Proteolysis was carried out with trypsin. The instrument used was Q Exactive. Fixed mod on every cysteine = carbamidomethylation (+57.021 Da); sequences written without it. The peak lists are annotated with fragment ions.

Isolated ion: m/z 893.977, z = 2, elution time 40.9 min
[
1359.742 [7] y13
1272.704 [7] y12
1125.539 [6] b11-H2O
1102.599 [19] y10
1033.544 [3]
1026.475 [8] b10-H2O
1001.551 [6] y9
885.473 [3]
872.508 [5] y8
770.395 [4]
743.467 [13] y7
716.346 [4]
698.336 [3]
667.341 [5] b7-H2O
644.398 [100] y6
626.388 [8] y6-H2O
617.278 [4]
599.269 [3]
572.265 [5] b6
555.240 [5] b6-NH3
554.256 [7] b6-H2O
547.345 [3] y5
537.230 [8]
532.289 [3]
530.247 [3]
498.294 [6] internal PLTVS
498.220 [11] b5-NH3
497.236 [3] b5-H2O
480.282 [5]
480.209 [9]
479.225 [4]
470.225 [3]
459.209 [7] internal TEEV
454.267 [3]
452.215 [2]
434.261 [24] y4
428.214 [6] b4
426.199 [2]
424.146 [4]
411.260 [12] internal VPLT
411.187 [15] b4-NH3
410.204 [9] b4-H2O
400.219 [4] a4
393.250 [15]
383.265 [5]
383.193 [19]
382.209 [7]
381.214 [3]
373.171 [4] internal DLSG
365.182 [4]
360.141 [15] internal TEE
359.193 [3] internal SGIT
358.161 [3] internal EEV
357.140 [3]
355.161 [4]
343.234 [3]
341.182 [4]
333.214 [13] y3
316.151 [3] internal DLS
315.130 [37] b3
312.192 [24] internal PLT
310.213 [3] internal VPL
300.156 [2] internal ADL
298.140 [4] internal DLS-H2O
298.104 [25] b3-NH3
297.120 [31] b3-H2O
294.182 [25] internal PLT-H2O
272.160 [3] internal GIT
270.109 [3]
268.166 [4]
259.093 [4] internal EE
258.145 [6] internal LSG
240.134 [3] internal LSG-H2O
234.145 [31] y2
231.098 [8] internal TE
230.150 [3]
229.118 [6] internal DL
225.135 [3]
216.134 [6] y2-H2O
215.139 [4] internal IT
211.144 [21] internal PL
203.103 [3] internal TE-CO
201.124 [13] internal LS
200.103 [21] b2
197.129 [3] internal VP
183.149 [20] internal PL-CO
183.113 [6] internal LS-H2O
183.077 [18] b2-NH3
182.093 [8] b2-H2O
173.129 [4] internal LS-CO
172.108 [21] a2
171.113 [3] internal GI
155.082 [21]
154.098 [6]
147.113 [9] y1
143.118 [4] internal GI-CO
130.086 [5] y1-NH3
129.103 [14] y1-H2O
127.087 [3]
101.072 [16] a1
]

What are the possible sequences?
{"QADLSGITEEVPLTVSK": "99%"}

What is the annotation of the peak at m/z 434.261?
m/z 434.261 is y4: the last 4 residues (TVSK), charge 1+.

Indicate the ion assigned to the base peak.
m/z: 644.398 | Ion: y6 | Description: the last 6 residues (PLTVSK), charge 1+

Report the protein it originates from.
Alpha-1-antiproteinase 2 (P38029), residues 342 to 358; number of other genes with the same peptide: 8.